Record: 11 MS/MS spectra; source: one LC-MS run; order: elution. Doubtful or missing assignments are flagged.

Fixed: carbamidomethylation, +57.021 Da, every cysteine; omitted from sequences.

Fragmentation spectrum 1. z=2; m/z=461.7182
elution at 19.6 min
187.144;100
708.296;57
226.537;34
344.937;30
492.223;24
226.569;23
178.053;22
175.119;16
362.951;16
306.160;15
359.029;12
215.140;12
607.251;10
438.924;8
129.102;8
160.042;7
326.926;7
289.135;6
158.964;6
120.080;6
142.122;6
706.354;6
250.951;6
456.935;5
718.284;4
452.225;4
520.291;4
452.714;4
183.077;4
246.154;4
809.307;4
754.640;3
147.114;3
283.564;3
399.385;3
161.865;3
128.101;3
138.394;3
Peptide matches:
- TITDGEMR, very high
Backbone bonds with an ion: 5 of 7 | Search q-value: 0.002 | From protein: Cobalamin-independent methionine synthase MetE C-terminal/archaeal domain-containing protein (FOMPIDRAFT_1022060, S8EFN1) | Location: 62-69 | Order not fixed by the main ion series: T1-I2, G5-E6
Assignments:
ion	m/z
y1	175.12
a2	187.14
b2	215.14
y2-NH3	289.14
y2	306.16
parent-H2O++	452.71
y4	492.22
y5	607.25
y6	708.30

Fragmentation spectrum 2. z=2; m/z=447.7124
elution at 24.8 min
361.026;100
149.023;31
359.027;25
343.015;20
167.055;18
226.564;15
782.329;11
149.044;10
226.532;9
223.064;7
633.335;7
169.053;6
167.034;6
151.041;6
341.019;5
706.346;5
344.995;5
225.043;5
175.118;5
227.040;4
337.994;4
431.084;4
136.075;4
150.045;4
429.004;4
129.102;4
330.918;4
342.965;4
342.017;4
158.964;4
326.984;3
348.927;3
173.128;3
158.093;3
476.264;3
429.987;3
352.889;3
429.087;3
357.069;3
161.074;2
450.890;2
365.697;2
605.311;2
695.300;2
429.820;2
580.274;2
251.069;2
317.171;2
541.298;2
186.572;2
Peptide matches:
- GMTEAVMR, high
Backbone bonds with an ion: 4 of 7 | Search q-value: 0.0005 | Order not fixed by the main ion series: G1-M2, A5-M7
Assignments:
ion	m/z
y1-NH3	158.09
a2	161.07
y1	175.12
y4	476.26
y5	605.31
y6	706.35

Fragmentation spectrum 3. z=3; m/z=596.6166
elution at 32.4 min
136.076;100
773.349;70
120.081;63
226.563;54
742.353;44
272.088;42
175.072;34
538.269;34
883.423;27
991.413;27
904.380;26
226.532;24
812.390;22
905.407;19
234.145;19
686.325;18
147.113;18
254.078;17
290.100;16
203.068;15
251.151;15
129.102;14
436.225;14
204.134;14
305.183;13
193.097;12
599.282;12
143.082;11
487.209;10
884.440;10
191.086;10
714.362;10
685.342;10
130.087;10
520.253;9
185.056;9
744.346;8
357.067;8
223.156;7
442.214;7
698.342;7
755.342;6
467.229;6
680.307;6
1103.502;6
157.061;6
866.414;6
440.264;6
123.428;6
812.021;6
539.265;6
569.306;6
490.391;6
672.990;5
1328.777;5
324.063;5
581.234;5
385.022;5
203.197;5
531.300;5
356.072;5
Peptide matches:
- HLDTAFGYANEEHVGK, very high
Backbone bonds with an ion: 12 of 15 | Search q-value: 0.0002 | From protein: Aldo/keto reductase (DAEQUDRAFT_709934, A0A165QP00) | Location: 48-63 | Order not fixed by the main ion series: H1-L2, D3-T4, H13-V14
Assignments:
ion	m/z
imm F	120.08
y1-H2O	129.10
y1-NH3	130.09
imm Y	136.08
y1	147.11
y2	204.13
a2	223.16
b2	251.15
y4	440.26
y8++	442.21
b4	467.23
b5-H2O	520.25
b5	538.27
y5	569.31
b6	685.34
y6	698.34
a7	714.36
b7	742.35
y7	812.39
y8-NH3	866.41
y8	883.42
b8	905.41
y10	1103.50
Another precursor seems to contribute: DSSMSSYMASK (2+), giving b2 203.07, y2 234.15, b3 290.10, y3 305.18, y4 436.23, y7 773.35

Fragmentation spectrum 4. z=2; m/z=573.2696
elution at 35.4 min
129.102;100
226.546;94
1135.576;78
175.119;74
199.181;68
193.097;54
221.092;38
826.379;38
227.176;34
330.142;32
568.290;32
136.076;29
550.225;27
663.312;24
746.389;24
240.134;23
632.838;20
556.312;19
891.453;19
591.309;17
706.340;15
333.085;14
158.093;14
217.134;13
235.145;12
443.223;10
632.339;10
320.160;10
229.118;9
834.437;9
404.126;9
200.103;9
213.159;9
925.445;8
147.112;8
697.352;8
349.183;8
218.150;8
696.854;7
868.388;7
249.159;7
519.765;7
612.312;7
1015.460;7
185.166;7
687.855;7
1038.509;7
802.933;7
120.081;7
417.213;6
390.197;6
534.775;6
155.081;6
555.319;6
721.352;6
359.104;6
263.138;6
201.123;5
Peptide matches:
- GYVYICGDAK, very high
Backbone bonds with an ion: 7 of 9 | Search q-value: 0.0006 | Order not fixed by the main ion series: G1-Y2, G7-D8
Assignments:
ion	m/z
y1-H2O	129.10
imm Y	136.08
y1	147.11
a2	193.10
y2-NH3	201.12
y2	218.15
b2	221.09
b3	320.16
internal-CGD	333.09
y4	390.20
y5	550.23
y6	663.31
y7	826.38
y8	925.45
Another precursor seems to contribute: IIVEKPFGKDLESSR (3+), giving y1 175.12, b2 227.18, y3 349.18, y5 591.31, y6 706.34, y8 891.45, y10 1135.58

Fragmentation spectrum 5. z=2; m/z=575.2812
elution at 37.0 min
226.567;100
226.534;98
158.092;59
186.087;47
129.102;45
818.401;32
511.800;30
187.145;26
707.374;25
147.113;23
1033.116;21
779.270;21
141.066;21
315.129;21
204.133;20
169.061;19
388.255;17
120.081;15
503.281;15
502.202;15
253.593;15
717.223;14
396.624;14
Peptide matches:
- NAEQGFDALGK, very high
Backbone bonds with an ion: 7 of 10 | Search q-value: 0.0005 | Order not fixed by the main ion series: N1-A2, G5-F6, A8-L9
Assignments:
ion	m/z
imm F	120.08
y1-H2O	129.10
y1	147.11
a2	158.09
b2-NH3	169.06
b2	186.09
y2	204.13
b3	315.13
y4	388.26
y5	503.28
y7	707.37
y8-NH3	818.40

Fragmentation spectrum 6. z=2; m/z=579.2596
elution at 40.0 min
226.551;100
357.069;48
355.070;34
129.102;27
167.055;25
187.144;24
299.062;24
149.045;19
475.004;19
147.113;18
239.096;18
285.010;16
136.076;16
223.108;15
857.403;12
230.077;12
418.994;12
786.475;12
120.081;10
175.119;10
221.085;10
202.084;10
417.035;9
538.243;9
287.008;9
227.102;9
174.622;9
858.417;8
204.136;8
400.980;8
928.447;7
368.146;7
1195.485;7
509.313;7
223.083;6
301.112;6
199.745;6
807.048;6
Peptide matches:
- NDAGYVDFEK, high
Backbone bonds with an ion: 4 of 9 | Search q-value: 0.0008 | From protein: Vacuolar protein sorting/targeting protein 10 (FOMPIDRAFT_101305, S8F7V6) | Location: 1000-1009 | Order not fixed by the main ion series: N1-D2, G4-V6, D7-E9
Assignments:
ion	m/z
imm F	120.08
y1-H2O	129.10
imm Y	136.08
y1	147.11
a2	202.08
b2	230.08
b3	301.11
y4	538.24
y7	857.40
y8	928.45

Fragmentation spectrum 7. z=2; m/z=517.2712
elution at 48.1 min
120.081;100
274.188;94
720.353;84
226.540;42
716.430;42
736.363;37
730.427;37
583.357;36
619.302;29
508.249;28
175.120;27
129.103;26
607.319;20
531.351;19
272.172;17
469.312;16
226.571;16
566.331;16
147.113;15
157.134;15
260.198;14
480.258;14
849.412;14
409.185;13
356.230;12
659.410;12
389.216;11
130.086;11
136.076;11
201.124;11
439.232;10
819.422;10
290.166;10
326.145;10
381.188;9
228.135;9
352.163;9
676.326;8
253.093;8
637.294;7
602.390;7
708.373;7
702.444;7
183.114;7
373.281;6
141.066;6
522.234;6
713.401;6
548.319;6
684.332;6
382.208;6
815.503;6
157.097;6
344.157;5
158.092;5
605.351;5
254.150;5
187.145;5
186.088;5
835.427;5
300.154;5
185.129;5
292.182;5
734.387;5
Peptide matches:
- AIDLVMSER, high
Backbone bonds with an ion: 4 of 8 | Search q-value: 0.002 | From protein: FAD/NAD-binding domain-containing protein (FOMPIDRAFT_97467, S8F070) | Location: 230-238 | Order not fixed by the main ion series: A1-I2, L4-V5, M6-E8
Assignments:
ion	m/z
a2	157.13
y1-NH3	158.09
y1	175.12
b2	185.13
b3	300.15
y4	522.23
y6	734.39
y7	849.41
Another precursor seems to contribute: KGVAINFVTTEDVR (3+), giving y2 274.19, b4 356.23, y3 389.22, b5 469.31, b6 583.36, y5 619.30, y6 720.35, b7 730.43, y7 819.42

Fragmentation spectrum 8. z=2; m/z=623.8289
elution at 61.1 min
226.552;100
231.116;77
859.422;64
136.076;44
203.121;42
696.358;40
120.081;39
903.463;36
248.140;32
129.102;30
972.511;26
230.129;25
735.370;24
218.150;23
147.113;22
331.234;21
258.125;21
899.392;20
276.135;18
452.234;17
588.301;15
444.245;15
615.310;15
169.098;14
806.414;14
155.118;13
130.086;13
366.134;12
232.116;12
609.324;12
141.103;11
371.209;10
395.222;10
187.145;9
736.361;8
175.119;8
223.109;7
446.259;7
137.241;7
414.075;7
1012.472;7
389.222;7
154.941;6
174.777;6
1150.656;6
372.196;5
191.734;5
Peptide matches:
- VMLPAFGSPEAK, very high
Backbone bonds with an ion: 8 of 11 | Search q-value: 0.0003 | Order not fixed by the main ion series: V1-M2, G7-S8, P9-E10
Assignments:
ion	m/z
imm F	120.08
y1-H2O	129.10
y1-NH3	130.09
y1	147.11
a2	203.12
y2	218.15
b2	231.12
y4	444.25
y9++	452.23
y6	588.30
parent-NH3++	615.31
y7	735.37
y8	806.41
y9	903.46
Another precursor seems to contribute: QFIYSYDLAK (2+), giving b2 276.14, y3 331.23, b3 389.22, y4 446.26, y5 609.32, y6 696.36, y7 859.42, y8 972.51

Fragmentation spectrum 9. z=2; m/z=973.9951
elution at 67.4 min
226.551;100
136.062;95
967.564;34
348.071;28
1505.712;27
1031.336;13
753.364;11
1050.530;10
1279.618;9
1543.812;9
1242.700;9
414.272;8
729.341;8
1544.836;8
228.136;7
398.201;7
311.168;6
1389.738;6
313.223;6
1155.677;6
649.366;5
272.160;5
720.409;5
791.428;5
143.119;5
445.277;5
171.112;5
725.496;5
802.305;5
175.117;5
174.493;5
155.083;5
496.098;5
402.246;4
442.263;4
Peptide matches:
- GLGLTPEGTASGDAAGFIGQK, high
Backbone bonds with an ion: 9 of 20 | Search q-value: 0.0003 | From protein: RuvB-like helicase (FOMPIDRAFT_1060638, S8FN50) | Location: 37-57 | Order not fixed by the main ion series: G1-L2, L4-T5, P6-E7, G8-A10, S11-D13, G16-F17, I18-K21
Assignments:
ion	m/z
a2	143.12
b2	171.11
b3	228.14
internal-GLT	272.16
a5	414.27
b5	442.26
y4	445.28
y6	649.37
y7	720.41
y16++	753.36
y8	791.43
y11	1050.53
y14	1279.62
y16	1505.71

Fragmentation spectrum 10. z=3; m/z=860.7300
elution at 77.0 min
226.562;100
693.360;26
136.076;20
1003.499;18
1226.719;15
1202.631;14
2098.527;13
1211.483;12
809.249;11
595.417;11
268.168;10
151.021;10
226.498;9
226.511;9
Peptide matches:
- CGDGTCASSTLTPAVVYFPQGTYK, low
Assignments:
ion	m/z
imm Y	136.08
internal-PAV	268.17
y6	693.36
b8	809.25
y8	1003.50
b12	1211.48

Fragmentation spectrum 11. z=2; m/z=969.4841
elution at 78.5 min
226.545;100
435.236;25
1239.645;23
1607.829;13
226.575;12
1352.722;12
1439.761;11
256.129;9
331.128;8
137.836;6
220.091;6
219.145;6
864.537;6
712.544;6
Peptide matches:
- SDQPASLSYNDVLLPYR, high
Backbone bonds with an ion: 5 of 16 | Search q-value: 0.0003 | From protein: Clavaminate synthase-like protein (FOMPIDRAFT_1023045, S8FL01) | Location: 32-48 | Order not fixed by the main ion series: S1-Q3, P4-A5, S8-L14, P15-R17
Assignments:
ion	m/z
internal-PAS	256.13
b3	331.13
y3	435.24
y10	1239.65
y11	1352.72
y12	1439.76
y14	1607.83

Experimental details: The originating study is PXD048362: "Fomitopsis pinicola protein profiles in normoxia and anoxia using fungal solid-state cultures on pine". Organism(s): Fomitopsis pinicola. The sample was digested using trypsin. Note that the instrument was Orbitrap Exploris 480.